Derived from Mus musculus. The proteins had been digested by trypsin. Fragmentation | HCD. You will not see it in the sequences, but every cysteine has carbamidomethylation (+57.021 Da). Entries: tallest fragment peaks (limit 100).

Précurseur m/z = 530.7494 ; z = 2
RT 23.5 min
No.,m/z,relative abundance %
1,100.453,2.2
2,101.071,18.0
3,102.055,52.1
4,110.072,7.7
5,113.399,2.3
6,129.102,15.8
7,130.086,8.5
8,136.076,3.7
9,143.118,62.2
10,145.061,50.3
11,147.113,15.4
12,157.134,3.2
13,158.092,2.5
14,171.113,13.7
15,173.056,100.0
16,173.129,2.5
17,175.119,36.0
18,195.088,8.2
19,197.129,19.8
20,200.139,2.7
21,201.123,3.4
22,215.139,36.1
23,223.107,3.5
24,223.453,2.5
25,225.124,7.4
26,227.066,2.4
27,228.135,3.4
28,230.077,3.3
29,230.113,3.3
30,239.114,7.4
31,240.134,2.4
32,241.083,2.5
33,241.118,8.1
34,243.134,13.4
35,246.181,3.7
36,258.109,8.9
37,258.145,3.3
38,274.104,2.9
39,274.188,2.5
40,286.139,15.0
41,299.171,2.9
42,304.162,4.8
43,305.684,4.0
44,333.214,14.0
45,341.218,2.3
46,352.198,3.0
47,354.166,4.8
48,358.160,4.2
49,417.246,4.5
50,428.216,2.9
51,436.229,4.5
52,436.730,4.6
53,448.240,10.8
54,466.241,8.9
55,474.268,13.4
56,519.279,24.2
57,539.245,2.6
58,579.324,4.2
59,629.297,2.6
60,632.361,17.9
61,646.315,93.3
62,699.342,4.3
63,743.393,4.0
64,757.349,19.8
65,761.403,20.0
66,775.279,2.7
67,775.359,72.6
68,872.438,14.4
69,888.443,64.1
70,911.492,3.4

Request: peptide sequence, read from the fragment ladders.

The uncharged mass of the precursor at m/z 530.7494 (2+) is 1059.484 Da.

Here is the y series, read from the C-terminus and starting from water plus a proton (19.018):
y1 175.119: +156.101 = R
y2 304.162: +129.043 = E
y3 417.246: +113.084 = L/I
y4 474.268: +57.022 = G
y6 646.315: +172.047 = a gap consistent with D + G
y7 775.359: +129.044 = E
y8 888.443: +113.084 = L/I
Gap between the last y ion and the whole peptide (MH+): 172.05 = a gap consistent with D + G

With a proton (1.007) as the starting point, the b ladder from the N-terminus reads:
b ion 173.056: +172.049 = a gap consistent with D + G
b ion 286.139: +113.083 = L/I

Putting the steps together: (172.049 Da)LE(172.047 Da)GLER. This is not a full sequence. Any L could be I.

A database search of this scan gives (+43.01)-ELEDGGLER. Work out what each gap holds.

172.049 Da is (+43.01)-E, whose residues add up to 172.048.
172.047 Da is DG, whose residues add up to 172.048.
The peptide's calculated mass is 1059.483 Da.

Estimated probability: 0.90
Fragment ions: 102.055 -> imm(E) | 143.118 -> int. GL-CO | 145.061 -> a1 | 158.092 -> y1-NH3 | 171.113 -> int. GL | 173.056 -> b1 | 175.119 -> y1 | 215.139 -> int. LE-CO | 225.124 -> int. LE-H2O | 228.135 -> int. GGL | 230.077 -> int. DGG | 243.134 -> int. LE | 258.145 -> a2 | 286.139 -> b2 | 304.162 -> y2 | 358.160 -> int. LED | 417.246 -> y3 | 474.268 -> y4 | 646.315 -> y6 | 775.359 -> y7 | 888.443 -> y8